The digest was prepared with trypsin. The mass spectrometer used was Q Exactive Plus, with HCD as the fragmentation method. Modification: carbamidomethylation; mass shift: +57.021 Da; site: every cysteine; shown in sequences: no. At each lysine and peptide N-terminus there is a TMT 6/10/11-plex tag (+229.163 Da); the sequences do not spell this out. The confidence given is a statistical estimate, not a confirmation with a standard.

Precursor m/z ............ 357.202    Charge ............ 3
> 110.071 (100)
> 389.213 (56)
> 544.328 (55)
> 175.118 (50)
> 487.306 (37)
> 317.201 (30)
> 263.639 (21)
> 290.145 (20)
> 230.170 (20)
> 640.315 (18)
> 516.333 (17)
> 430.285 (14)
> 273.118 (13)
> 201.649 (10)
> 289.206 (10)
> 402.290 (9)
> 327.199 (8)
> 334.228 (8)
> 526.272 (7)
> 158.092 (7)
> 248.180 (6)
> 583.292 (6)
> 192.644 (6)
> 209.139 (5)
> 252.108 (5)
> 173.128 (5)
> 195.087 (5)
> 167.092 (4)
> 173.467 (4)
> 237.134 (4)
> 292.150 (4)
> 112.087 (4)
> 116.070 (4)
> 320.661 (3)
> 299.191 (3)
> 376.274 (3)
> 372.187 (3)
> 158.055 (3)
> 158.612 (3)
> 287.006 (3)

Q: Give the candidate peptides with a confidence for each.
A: SIGGHVDR
Confidence: 99%

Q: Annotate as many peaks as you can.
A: 110.071 imm H; 112.087 imm R-NH3; 158.092 y1-NH3; 167.092 internal GH-CO; 175.118 y1; 195.087 internal GH; 209.139 internal HV-CO; 230.170 tag ion; 237.134 internal HV; 252.108 internal GGH; 263.639 y4++; 273.118 y2-NH3; 289.206 a1; 290.145 y2; 292.150 y5++; 317.201 b1; 320.661 y6++; 372.187 y3-NH3; 389.213 y3; 402.290 a2; 430.285 b2; 487.306 b3; 516.333 a4; 526.272 y4; 544.328 b4; 583.292 y5; 640.315 y6

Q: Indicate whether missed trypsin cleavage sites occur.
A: None.